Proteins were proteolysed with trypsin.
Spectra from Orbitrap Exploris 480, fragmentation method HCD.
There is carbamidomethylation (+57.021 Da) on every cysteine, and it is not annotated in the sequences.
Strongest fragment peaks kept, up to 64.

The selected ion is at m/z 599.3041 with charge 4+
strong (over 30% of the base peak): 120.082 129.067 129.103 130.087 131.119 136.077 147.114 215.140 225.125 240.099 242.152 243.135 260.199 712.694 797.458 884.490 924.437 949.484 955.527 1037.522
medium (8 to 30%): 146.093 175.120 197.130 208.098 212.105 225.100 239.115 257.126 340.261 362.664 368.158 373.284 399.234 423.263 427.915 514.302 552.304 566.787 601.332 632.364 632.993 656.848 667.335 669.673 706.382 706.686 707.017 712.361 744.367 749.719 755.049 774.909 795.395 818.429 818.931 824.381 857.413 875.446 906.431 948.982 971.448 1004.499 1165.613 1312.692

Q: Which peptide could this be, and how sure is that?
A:
  LQQQFNSHVFKLEQDEYIK (confidence 90%)

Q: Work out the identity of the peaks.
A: {"129.103": "y1-H2O", "147.114": "y1", "242.152": "b2", "130.087": "y1-NH3", "136.077": "immonium Y", "924.437": "y7", "120.082": "immonium F", "260.199": "y2", "225.125": "b2-NH3", "1037.522": "y8", "215.140": "internal LE-CO", "949.484": "y15(2+) iso1", "243.135": "internal LE", "795.395": "y6", "1312.692": "y10", "948.982": "y15(2+)", "552.304": "y4", "875.446": "y14(2+)", "774.909": "y12(2+)", "706.382": "y11(2+)", "818.931": "y13(2+) iso1", "1165.613": "y9", "656.848": "y10(2+)", "1004.499": "y16-NH3(2+)", "667.335": "y5", "818.429": "y13(2+)", "257.126": "internal QQ", "906.431": "y7-H2O", "632.993": "y15(3+)", "423.263": "y3", "225.100": "internal SH"}

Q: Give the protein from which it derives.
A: Unconventional myosin-Va isoform X1 (LOC113499869, A0A7E5W6V9), residues 466 to 484.